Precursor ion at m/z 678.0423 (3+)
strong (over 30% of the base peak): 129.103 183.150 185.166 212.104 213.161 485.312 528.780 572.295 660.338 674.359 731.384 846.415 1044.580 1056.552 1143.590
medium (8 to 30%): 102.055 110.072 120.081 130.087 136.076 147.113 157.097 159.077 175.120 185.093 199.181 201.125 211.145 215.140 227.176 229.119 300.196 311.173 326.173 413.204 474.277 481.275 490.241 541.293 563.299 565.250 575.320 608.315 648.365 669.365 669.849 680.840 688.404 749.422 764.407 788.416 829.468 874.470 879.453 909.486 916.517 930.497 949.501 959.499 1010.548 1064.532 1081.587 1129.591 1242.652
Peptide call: VQTLTLLGAADAETYPLQK
How sure: fairly confident, 90%
Lower-ranked matches: none close
Chemical formula: C91H150N22O30
Calculated monoisotopic mass: 2031.0888 Da
Error: +8.0 ppm
Cleavages seen: 5 of 18
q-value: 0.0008
Protein match: Asparagine--tRNA ligase (asnS, Q72G53)
Position in protein: 91-109
Species: Nitratidesulfovibrio vulgaris
Observed mass: 2031.105 Da
Order not shown by the fragments: V1-A10, A12-E13, T14-Y15, P16-Q18
Ions assigned: 102.055 [imm(E)], 129.103 [y1-H2O], 130.087 [y1-NH3], 136.076 [imm(Y)], 147.113 [y1], 311.173 [b3-H2O], 485.312 [y4], 749.422 [y6], 949.501 [y8], 1064.532 [y9]

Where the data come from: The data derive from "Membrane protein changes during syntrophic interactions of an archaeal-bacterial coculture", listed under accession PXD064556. Species listed for the study: Nitratidesulfovibrio vulgaris str. Hildenborough and Methanococcus maripaludis S2. Conditions of this sample: material: whole cells; medium: CCMA medium, anaerobic, 37 °C; time: stationary phase. enzyme=trypsin. MS/MS on Orbitrap Exploris 480, fragmentation by HCD.